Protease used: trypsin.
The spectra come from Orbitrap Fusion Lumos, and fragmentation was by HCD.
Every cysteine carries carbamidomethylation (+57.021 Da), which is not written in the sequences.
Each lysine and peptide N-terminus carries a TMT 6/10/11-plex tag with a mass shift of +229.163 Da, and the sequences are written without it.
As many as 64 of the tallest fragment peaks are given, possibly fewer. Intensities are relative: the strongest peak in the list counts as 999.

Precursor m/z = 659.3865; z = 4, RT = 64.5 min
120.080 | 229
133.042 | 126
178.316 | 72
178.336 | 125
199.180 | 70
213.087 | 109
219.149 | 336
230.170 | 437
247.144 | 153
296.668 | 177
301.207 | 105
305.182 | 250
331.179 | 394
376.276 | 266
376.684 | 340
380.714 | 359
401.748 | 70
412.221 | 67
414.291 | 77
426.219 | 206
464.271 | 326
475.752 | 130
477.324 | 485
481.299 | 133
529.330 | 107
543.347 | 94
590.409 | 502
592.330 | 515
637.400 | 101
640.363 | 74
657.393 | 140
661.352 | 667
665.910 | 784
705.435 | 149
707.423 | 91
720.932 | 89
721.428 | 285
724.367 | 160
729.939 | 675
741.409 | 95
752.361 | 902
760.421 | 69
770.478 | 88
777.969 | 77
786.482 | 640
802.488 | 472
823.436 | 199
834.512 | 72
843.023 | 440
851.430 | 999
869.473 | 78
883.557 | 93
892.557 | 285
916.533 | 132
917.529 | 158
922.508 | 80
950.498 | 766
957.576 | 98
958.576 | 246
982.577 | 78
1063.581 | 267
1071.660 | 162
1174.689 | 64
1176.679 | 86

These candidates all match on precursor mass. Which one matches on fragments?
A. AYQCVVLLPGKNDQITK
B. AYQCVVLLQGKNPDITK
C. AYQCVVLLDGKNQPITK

Chosen: B (AYQCVVLLQGKNPDITK).

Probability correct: 0.99
What each peak is:
376.28: y1
477.32: y2
590.41: y3
705.44: y4
802.49: y5
401.75: y5²⁺
916.53: y6
637.40: y7²⁺
665.91: y8²⁺
729.94: y9²⁺
786.48: y10²⁺
843.02: y11²⁺
892.56: y12²⁺
301.21: b1
464.27: b2
592.33: b3
752.36: b4
851.43: b5
950.50: b6
1063.58: b7
657.39: y8-NH3²⁺
720.93: y9-H2O²⁺
721.43: y9-NH3²⁺
777.97: y10-NH3²⁺
834.51: y11-NH3²⁺
883.56: y12-H2O²⁺
724.37: a4
823.44: a5
922.51: a6
213.09: internal PD
529.33: internal GKN
543.35: internal QGK
133.04: C(cam) immonium
230.17: intact tag